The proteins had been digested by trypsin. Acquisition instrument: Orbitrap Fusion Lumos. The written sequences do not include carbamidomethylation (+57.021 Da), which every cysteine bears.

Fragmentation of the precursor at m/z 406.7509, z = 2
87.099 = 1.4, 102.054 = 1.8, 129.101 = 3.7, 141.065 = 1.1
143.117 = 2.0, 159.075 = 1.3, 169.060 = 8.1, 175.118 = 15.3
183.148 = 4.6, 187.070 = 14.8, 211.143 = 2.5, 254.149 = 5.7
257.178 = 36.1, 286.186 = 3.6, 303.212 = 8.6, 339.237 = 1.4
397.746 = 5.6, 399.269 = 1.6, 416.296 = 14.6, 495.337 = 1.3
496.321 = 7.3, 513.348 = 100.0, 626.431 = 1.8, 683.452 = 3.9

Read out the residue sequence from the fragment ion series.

The precursor appears at m/z 406.7509 with charge 2+; its neutral mass is 811.487 Da.

y ladder from the C-terminus, baseline water + proton = 19.018:
y1 175.118: +156.100 = R
y2 303.212: +128.094 = K
y3 416.296: +113.084 = L/I
y4 513.348: +97.052 = P
y5 626.431: +113.083 = L/I
y6 683.452: +57.021 = G
Last y ion to whole peptide (MH+): 129.04 = E

For the matched peptide, EGIPLKR, the calculated mass is 811.492 Da. The ladders do not distinguish L from I.

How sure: secure
Fragment assignments: a1 at 102.054; a2 at 159.075; b2-H2O at 169.060; y1 at 175.118; internal IP-CO at 183.148; b2 at 187.070; internal IP at 211.143; y4^2 at 257.178; y2-NH3 at 286.186; y2 at 303.212; internal PLK at 339.237; p-H2O^2 at 397.746; y3-NH3 at 399.269; y3 at 416.296; y4-H2O at 495.337; y4-NH3 at 496.321; y4 at 513.348; y5 at 626.431; y6 at 683.452